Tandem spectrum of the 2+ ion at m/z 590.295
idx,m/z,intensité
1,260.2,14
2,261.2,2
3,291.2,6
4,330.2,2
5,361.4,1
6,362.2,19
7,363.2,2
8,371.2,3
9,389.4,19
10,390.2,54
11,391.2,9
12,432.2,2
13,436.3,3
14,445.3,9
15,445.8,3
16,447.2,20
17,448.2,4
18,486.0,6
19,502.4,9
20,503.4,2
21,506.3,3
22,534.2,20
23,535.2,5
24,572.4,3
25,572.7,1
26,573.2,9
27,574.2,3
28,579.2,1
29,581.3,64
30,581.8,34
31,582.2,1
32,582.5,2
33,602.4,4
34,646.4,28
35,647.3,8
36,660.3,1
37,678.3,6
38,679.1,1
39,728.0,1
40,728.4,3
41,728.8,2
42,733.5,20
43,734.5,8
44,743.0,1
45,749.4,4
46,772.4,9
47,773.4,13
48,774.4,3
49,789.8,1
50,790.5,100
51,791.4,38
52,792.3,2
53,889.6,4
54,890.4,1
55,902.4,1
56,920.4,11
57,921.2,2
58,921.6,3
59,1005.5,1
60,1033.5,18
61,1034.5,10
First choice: [Formyl]-FDVGSGSIELK - high
Modifications: formylation on the N-terminus; Formula: C52H82N12O19; Species: Prymnesium parvum; Residues whose order the peaks leave open: F1-D2, G6-S7
Identified fragments: 260.2 [y(2)]; 291.2 [b(2)]; 362.2 [a(3)]; 371.2 [y(3)-18]; 389.4 [y(3)]; 390.2 [b(3)]; 391.2 [b(3) M+1]; 436.3 [y(9)-18^2+]; 445.3 [y(9)^2+]; 447.2 [b(4)]; 448.2 [b(4) M+1]; 502.4 [y(4)]; 503.4 [y(4) M+1]; 506.3 [a(5)]; 534.2 [b(5)]; 535.2 [b(5) M+1]; 572.4 [y(5)-17]; 573.2 [b(6)-18]; 574.2 [b(6)-18 M+1]; 581.3 [precursor-18^2+]; 646.4 [y(6)]; 647.3 [y(6) M+1]; 660.3 [b(7)-18]; 678.3 [b(7)]; 679.1 [b(7) M+1]; 733.5 [y(7)]; 734.5 [y(7) M+1]; 772.4 [y(8)-18]; 773.4 [b(8)-18]; 790.5 [y(8)]; 889.6 [y(9)]; 890.4 [y(9) M+1]; 920.4 [b(9)]; 1033.5 [b(10)]; 1034.5 [b(10) M+1]

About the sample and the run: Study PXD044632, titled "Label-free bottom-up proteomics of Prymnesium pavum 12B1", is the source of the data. The sample analysed here came from Prymnesium parvum. Experimental condition: strain: 12B1; material: lyophilized cell pellet; extract: tryptic peptides (urea/SDS lysate). Digest: trypsin. Data were collected with CID fragmentation on Orbitrap Fusion. Fragment m/z values are accurate only to about 0.5.